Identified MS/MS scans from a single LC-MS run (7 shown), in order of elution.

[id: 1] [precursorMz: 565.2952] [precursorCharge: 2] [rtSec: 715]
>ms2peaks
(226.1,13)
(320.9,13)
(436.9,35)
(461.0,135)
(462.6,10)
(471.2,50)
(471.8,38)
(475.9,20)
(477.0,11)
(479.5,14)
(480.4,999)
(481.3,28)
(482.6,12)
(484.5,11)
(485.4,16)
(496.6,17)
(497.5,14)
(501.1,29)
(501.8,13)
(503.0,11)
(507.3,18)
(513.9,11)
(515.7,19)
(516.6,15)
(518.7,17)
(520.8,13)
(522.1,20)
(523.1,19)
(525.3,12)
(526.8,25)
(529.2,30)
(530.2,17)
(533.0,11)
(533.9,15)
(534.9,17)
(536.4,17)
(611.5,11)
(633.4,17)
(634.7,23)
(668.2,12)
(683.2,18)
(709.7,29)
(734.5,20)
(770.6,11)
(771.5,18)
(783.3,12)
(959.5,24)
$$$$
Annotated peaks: y7 734.5 | y9 +PQ 959.5 | y9^2 480.4 | y5-NH3 529.2
Potential peptides: {"VAPQTSSSQPK": "highly likely"}
Cleavages seen: 2 of 10
Protein match: P146 adhesin like-protein, p97 paralog (p146, Q5ZZM3)
Species: Mesomycoplasma hyopneumoniae

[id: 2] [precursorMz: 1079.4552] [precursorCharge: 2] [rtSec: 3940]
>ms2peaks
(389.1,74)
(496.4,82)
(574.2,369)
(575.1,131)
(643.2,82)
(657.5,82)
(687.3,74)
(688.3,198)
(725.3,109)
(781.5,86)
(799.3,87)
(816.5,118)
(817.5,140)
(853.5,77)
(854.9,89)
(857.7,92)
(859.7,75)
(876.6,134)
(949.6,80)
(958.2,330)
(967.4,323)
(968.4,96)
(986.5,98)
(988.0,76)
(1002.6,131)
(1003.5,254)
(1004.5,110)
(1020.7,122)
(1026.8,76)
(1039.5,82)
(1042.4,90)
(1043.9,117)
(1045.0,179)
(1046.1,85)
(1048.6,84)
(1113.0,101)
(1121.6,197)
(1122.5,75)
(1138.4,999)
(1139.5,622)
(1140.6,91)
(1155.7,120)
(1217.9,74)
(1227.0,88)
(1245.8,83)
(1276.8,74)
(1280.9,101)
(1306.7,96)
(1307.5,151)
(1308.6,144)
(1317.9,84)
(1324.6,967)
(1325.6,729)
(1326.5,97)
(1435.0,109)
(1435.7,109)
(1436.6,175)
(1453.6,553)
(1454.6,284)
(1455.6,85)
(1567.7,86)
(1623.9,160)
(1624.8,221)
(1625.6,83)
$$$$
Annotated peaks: y4 496.4 | y6 +ND 725.3 | y7 +Q 853.5 | y8 +N 967.4 | y10 +GN 1138.4 | y11 +W 1324.6 | y12 +E 1453.6 | y14 +GL 1623.9 | y15^2 +Q 876.6 | y16^2 +Y 958.2 | y11-NH3 1307.5 | y12-H2O 1435.7 | y12-NH3 1436.6 | b3-H2O 389.1 | b5-H2O 574.2 | b6-H2O 687.3 | b6-NH3 688.3 | b7-H2O 816.5 | b7-NH3 817.5 | b8-NH3 1003.5 | b5-H2O M+1 575.1 | y8 M+1 968.4 | b8-NH3 M+1 1004.5 | y10 M+1 1139.5 | y11-NH3 M+1 1308.6 | y11 M+1 1325.6 | y12 M+1 1454.6
Potential peptides: {"ENYQGLEWGNNQNDDYAK": "almost certain"}
Cleavages seen: 10 of 17
Protein match: Uncharacterized protein (mhp478, Q600H7)
Species: Mesomycoplasma hyopneumoniae

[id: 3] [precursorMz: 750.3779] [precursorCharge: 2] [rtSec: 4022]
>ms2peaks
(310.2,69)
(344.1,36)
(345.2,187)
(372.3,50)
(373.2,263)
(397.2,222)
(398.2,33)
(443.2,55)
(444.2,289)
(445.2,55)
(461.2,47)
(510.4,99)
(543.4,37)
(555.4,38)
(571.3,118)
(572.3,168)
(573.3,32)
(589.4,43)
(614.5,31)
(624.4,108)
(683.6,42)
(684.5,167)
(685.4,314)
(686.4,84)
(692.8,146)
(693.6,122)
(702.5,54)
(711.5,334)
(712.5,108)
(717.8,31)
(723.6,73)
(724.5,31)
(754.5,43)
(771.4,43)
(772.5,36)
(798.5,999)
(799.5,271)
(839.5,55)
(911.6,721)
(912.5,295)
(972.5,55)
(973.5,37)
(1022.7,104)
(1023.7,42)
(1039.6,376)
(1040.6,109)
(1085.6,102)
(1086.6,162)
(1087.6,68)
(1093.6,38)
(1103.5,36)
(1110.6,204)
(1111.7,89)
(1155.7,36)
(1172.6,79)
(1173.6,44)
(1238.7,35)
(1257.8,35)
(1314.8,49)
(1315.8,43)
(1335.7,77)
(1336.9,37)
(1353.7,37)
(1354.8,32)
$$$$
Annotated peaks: y2 +YK 310.2 | y3 +S 397.2 | y4 +I 510.4 | y5 +N 624.4 | y6 +S 711.5 | y7 +S 798.5 | y8 +L 911.6 | y9 +Q 1039.6 | y10 +A 1110.6 | y11 +F 1257.8 | y12 +G 1314.8 | b5 461.2 | b6 +Q 589.4 | b7 +L 702.5 | b11 1103.5 | y9-NH3 1022.7 | y10-NH3 1093.6 | b4-H2O 372.3 | b4-NH3 373.2 | b5-H2O 443.2 | b5-NH3 444.2 | b6-H2O 571.3 | b6-NH3 572.3 | b7-H2O 684.5 | b7-NH3 685.4 | b8-H2O 771.4 | b10-H2O 972.5 | b11-H2O 1085.6 | b11-NH3 1086.6 | b12-H2O 1172.6 | b13-H2O 1335.7 | y3 M+1 398.2 | b5-NH3 M+1 445.2 | b6-NH3 M+1 573.3 | b7-NH3 M+1 686.4 | y6 M+1 712.5 | y7 M+1 799.5 | y8 M+1 912.5 | y9-NH3 M+1 1023.7 | y9 M+1 1040.6 | b11-NH3 M+1 1087.6 | y10 M+1 1111.7 | y12 M+1 1315.8 | b13-H2O M+1 1336.9
Potential peptides: {"QGGFAQLSSNISYK": "almost certain"}
Cleavages seen: 11 of 13
Protein match: 5'-nucleotidase (ushA, Q5ZZQ6)
Species: Mesomycoplasma hyopneumoniae

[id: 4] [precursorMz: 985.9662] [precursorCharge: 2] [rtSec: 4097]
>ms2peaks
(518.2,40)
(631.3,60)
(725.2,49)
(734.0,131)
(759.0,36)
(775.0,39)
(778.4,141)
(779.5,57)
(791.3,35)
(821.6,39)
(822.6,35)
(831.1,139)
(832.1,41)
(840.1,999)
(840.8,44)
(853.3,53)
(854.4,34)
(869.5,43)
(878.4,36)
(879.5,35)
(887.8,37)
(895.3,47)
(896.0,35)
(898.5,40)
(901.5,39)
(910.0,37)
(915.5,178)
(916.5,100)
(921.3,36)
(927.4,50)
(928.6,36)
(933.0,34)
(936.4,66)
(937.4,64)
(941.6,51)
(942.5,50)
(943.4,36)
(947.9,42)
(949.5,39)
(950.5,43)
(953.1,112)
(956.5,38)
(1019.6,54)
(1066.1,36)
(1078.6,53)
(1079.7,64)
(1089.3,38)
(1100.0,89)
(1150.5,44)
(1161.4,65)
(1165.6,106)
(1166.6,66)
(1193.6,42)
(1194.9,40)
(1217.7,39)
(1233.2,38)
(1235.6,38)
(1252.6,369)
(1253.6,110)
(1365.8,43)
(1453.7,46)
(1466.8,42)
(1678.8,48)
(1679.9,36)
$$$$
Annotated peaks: y4 518.2 | y5 +L 631.3 | y6 +F 778.4 | y7 +H 915.5 | y8 +Y 1078.6 | y9 +S 1165.6 | y10 +S 1252.6 | y11 +I 1365.8 | y12 +T 1466.8 | y12^2 734.0 | y13^2 +D 791.3 | y14^2 +P 840.1 | b10 1193.6 | b12 +FL 1453.7 | y7-NH3 898.5 | y10-NH3 1235.6 | y14-H2O^2 831.1 | y6 M+1 779.5 | y7 M+1 916.5 | y9 M+1 1166.6 | y10 M+1 1253.6
Potential peptides: {"YEPDTISSYHFLNQEK": "highly likely"}
Cleavages seen: 11 of 15
Protein match: Phenylalanine--tRNA ligase beta subunit (pheT, Q601U6)
Species: Mesomycoplasma hyopneumoniae

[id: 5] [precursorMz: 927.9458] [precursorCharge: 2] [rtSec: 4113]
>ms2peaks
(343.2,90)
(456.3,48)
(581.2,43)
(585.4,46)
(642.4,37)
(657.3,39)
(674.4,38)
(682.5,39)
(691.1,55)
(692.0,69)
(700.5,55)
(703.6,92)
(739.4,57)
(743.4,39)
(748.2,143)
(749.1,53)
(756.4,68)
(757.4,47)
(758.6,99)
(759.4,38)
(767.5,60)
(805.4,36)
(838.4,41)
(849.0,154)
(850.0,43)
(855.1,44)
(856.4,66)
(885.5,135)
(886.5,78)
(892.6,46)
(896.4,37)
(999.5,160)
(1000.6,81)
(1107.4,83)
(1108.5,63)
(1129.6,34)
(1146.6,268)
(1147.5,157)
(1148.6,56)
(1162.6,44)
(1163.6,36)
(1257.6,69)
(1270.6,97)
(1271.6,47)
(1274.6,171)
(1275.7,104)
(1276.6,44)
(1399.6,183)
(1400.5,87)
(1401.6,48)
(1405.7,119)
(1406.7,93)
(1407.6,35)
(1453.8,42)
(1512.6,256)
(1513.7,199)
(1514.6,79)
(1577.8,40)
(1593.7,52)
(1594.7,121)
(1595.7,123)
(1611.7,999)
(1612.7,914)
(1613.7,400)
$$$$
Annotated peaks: y3 +VPK 343.2 | y4 +I 456.3 | y5 +E 585.4 | y7 +HY 885.5 | y8 +N 999.5 | y9 +F 1146.6 | y10 +Q 1274.6 | y11 +M 1405.7 | y11^2 703.6 | y12^2 +Q 767.5 | y13^2 +Y 849.0 | b5 581.2 | b7 +QF 856.4 | b9 +NH 1107.4 | b10 +Y 1270.6 | b11 +E 1399.6 | b12 +I 1512.6 | b13 +V 1611.7 | y9-NH3 1129.6 | y10-NH3 1257.6 | y12-H2O^2 758.6 | b7-H2O 838.4 | b13-H2O 1593.7 | b13-NH3 1594.7 | y7 M+1 886.5 | y8 M+1 1000.6 | b9 M+1 1108.5 | y9 M+1 1147.5 | b10 M+1 1271.6 | y10 M+1 1275.7 | b11 M+1 1400.5 | y11 M+1 1406.7 | b12 M+1 1513.7 | b13-NH3 M+1 1595.7 | b13 M+1 1612.7
Potential peptides: {"GTYQMQFNHYEIVPK": "almost certain"}
Cleavages seen: 12 of 14
Protein match: Elongation factor G (fusA, Q601W8)
Species: Mesomycoplasma hyopneumoniae

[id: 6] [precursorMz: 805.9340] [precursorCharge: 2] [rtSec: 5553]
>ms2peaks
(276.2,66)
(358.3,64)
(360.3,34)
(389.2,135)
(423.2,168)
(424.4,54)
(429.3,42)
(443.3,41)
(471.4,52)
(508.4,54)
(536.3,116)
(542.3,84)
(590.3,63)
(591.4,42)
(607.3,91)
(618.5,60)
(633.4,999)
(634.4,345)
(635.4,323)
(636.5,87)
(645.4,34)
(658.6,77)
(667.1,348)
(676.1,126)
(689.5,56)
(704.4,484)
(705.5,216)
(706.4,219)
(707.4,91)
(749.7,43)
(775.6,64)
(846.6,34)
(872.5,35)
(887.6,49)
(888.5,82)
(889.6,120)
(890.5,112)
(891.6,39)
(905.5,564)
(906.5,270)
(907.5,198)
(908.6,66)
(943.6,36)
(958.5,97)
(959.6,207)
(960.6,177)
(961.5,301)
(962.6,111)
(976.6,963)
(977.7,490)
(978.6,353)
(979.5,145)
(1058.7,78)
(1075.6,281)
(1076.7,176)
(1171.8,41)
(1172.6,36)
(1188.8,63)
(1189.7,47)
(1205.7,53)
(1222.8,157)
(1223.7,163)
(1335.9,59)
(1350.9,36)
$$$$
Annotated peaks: y2 +EK 276.2 | y3 +F 423.2 | y5 +PI 633.4 | y6 +A 704.4 | y8 +NS 905.5 | y9 +A 976.6 | y11 +FV 1222.8 | y12^2 +Q 676.1 | b3 +LFQ 389.2 | b6 +FVA 706.4 | b8 +NS 907.5 | b11 +API 1188.8 | b12 +F 1335.9 | y8-H2O 887.6 | y8-NH3 888.5 | y9-H2O 958.5 | y9-NH3 959.6 | y11-NH3 1205.7 | y12-H2O^2 667.1 | b5-NH3 618.5 | b6-NH3 689.5 | b8-H2O 889.6 | b9-NH3 961.5 | a4 508.4 | a5 607.3 | b4 or y4 536.3 | y10 or b10 1075.6 | y3 M+1 424.4 | y5 M+1 634.4 | y6 M+1 705.5 | b6 M+1 707.4 | y8 M+1 906.5 | b8 M+1 908.6 | b9-NH3 M+1 962.6 | y9 M+1 977.7 | b11 M+1 1189.7
Potential peptides: {"LFQFVANSAPIFEK": "almost certain"}
Cleavages seen: 8 of 13
Protein match: Oligopeptidase F (pepF, Q600D5)
Species: Mesomycoplasma hyopneumoniae

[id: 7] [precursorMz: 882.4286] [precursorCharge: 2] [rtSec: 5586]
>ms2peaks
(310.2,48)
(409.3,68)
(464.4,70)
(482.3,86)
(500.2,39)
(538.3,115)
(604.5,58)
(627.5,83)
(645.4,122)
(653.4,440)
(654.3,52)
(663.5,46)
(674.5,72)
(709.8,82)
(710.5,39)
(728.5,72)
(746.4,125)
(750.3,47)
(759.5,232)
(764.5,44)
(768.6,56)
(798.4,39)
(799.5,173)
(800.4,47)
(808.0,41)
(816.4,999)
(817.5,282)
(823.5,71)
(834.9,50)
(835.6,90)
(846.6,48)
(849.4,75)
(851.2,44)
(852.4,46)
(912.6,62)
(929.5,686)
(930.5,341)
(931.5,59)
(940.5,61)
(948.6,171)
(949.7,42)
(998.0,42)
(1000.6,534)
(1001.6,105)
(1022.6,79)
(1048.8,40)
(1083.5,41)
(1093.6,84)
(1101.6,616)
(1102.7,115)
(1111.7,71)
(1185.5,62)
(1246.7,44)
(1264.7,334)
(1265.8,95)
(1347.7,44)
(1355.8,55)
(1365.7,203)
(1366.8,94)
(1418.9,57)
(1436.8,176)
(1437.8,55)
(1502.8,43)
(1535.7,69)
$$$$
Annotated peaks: y3 +FSR 409.3 | y4 +E 538.3 | y5 +D 653.4 | y6 +Y 816.4 | y7 +I 929.5 | y8 +A 1000.6 | y9 +T 1101.6 | y10 +Y 1264.7 | y11 +T 1365.7 | y12 +A 1436.8 | y13 +V 1535.7 | y13^2 768.6 | b6 663.5 | b7 +T 764.5 | b8 +A 835.6 | b9 +I 948.6 | b10 +Y 1111.7 | b12 +DE 1355.8 | b13 +F 1502.8 | y6-H2O 798.4 | y6-NH3 799.5 | y10-H2O 1246.7 | y11-H2O 1347.7 | y12-H2O 1418.9 | y13-H2O^2 759.5 | b3-H2O 310.2 | b5-H2O 482.3 | b6-H2O 645.4 | b7-H2O 746.4 | b10-H2O 1093.6 | y5 M+1 654.3 | y6-NH3 M+1 800.4 | y7 M+1 930.5 | b9 M+1 949.7 | y8 M+1 1001.6 | y9 M+1 1102.7 | y10 M+1 1265.8 | y11 M+1 1366.8 | y12 M+1 1437.8
Potential peptides: {"EVVATYTAIYDEFSR": "almost certain"}
Cleavages seen: 12 of 14
Protein match: DUF1410 domain-containing protein (mhp447, Q600K8)
Species: Mesomycoplasma hyopneumoniae

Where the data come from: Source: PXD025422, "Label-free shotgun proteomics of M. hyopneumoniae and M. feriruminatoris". The study covers Mesomycoplasma hyopneumoniae 232 and Mycoplasma feriruminatoris. Sample details: strain: 232; material: cells; medium: Hayflick medium without glucose with 0.5% sodium pyruvate; time: 48 h growth. The peptides come from proteins digested with trypsin. The instrument in this experiment was LTQ Orbitrap Velos; ions were fragmented by CID. Fragment tolerance: 0.5 m/z.